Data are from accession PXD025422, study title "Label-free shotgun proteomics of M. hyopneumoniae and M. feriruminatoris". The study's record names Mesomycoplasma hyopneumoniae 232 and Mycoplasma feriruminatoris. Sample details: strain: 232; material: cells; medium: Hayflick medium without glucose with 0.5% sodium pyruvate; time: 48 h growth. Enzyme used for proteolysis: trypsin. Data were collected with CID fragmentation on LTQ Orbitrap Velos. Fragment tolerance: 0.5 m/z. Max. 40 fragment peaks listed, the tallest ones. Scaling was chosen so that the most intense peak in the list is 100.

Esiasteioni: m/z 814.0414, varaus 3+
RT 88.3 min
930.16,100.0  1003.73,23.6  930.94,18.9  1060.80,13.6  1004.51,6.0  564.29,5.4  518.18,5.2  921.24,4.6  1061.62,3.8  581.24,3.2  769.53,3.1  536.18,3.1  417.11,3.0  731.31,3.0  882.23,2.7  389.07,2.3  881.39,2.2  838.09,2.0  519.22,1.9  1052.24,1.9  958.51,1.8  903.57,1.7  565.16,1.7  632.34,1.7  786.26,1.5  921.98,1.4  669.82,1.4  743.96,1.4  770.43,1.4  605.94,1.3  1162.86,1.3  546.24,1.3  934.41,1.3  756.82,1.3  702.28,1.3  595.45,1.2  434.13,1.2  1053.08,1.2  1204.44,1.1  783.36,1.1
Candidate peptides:
1) N(deam)GFNFPSSTFEHDNLVEINEK with an M+1 precursor: more likely than not
2) NGFN(deam)FPSSTFEHDNLVEINEK with an M+1 precursor: less likely
Protein match: Lysine--tRNA ligase (lysS, Q4A8F8)
Position in protein: 24-44
Peak assignments (first sequence): 417.11 = b4-NH3, 564.29 = b5-NH3, 565.16 = b5-NH3 13C, 581.24 = b5, 731.31 = y6, 881.39 = y15(2+), 930.16 = y16(2+), 1003.73 = y17(2+), 1060.80 = y18(2+)